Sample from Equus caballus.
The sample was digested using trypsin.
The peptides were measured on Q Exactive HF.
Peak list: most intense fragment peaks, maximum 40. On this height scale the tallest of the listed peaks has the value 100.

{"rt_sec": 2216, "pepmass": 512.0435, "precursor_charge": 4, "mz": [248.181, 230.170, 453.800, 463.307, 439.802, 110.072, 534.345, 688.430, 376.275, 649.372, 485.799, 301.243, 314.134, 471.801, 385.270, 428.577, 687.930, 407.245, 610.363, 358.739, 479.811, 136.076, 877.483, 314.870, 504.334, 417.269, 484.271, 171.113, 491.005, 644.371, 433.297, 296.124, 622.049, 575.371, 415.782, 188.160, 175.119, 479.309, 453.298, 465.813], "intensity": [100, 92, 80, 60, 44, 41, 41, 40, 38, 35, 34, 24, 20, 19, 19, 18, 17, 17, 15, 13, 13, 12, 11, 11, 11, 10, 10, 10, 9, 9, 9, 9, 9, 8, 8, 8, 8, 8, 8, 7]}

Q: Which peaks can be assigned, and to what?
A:
| m/z | ion |
|---|---|
| 110.072 | imm H |
| 230.170 | intact tag |
| 296.124 | PTD-H2O internal |
| 301.243 | a1 |
| 314.134 | PTD internal |
| 376.275 | y1 |
| 417.269 | b3++ |
| 428.577 | b7+++ |
| 463.307 | y2 |
| 485.799 | b4++ |
| 534.345 | y3 |
| 649.372 | y4 |
| 877.483 | y6 |

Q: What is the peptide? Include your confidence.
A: (+229.16)-VM(+15.99)K(+229.16)HPTDLDASK(+229.16)
P(correct): 99%

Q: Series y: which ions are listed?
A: y1, y2, y3, y4 and y6.